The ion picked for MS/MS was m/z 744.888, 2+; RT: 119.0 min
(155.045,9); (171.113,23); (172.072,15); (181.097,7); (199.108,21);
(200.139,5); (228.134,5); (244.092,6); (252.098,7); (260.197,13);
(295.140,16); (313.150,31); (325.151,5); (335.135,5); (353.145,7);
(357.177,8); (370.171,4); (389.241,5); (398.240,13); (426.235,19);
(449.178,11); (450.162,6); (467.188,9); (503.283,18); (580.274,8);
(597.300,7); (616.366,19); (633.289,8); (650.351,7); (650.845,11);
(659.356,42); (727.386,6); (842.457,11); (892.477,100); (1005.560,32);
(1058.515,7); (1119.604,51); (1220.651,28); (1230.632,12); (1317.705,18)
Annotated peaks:
- y7, 892.477
- y9, 1119.604
- y11²⁺, 659.356
- y8, 1005.560
- int NPT, 313.150
- y10, 1220.651
- int PT-CO, 171.113
- int PT, 199.108
- y5, 616.366
- int PTNI, 426.235
- y4, 503.283
- y11, 1317.705
- int NPT-H2O, 295.140
- b2, 172.072
- y2, 260.197
- y11-NH3²⁺, 650.845
- b5-NH3, 467.188
- b2-NH3, 155.045
- int ELN, 357.177
- b6-NH3, 580.274
- b4-NH3, 353.145
- y11-H2O²⁺, 650.351
- b6, 597.300
- int PT-H2O, 181.097
- b3-NH3, 252.098
- int NE, 244.092
- int NI-CO, 200.139
- y3, 389.241
- int NI, 228.134
- b4, 370.171
Potential peptides:
  GNPTNIFELNEIK [near certain]
Modified residues: none | Chemical formula: C66H105N17O22 | Calculated monoisotopic mass: 1487.7620 Da | Share of listed intensity explained: 87% | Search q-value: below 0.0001 | Protein match: Ribonucleoside-diphosphate reductase subunit beta (nrdB, O67475) | Protein positions: 31-43 | Precursor neutral mass: 1487.761 Da

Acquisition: The sample material stems from Aquifex aeolicus. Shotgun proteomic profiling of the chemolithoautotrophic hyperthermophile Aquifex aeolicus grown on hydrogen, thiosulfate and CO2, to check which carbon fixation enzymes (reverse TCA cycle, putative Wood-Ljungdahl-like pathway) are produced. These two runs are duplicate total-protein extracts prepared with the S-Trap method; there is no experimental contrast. Experimental condition: strain: VF5; material: cells; medium: SME mineral medium with H2/CO2 and thiosulfate; time: late exponential phase; extract: soluble fraction. Protein digestion was performed with trypsin. The instrument in this experiment was Q Exactive; ions were fragmented by HCD.